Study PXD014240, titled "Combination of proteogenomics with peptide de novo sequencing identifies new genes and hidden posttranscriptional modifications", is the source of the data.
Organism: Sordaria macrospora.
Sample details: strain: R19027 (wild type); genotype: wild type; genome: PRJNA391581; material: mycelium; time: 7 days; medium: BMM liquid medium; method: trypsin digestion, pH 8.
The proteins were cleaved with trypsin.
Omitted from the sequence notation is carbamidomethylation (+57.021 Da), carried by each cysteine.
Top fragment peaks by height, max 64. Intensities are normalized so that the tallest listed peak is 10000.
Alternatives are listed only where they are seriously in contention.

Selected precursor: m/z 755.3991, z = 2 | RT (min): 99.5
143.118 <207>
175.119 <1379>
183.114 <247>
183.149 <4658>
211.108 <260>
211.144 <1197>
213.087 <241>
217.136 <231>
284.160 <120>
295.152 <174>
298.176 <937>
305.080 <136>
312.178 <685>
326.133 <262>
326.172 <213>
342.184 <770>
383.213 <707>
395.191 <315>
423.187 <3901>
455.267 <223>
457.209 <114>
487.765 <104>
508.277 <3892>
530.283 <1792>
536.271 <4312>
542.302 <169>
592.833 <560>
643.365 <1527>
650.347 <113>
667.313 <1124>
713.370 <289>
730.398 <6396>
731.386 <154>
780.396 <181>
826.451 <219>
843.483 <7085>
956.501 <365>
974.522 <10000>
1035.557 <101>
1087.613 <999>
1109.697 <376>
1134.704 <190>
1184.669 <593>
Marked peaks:
175.119  y1
312.178  y2
383.213  y3
530.283  y4
643.365  y5
730.398  y6
843.483  y7
974.522  y8
487.765  y8²⁺
1087.613  y9
1184.669  y10
592.833  y10²⁺
650.347  y11²⁺
211.108  b2
326.133  b3
423.187  b4
536.271  b5
667.313  b6
780.396  b7
295.152  y2-NH3
713.370  y6-NH3
826.451  y7-NH3
183.114  a2
395.191  a4
508.277  a5
183.149  int PI-CO
211.144  int PI
213.087  int DP
326.172  int DPI
342.184  int PIM
455.267  int PIML
457.209  int DPIM
542.302  int PIMLS
Top candidate: [Glu->pyro-Glu]-EVDPIMLSIFAHR
Est. probability: 75%
Other contenders: something unlisted (25%)
Observed mass: 1508.784 Da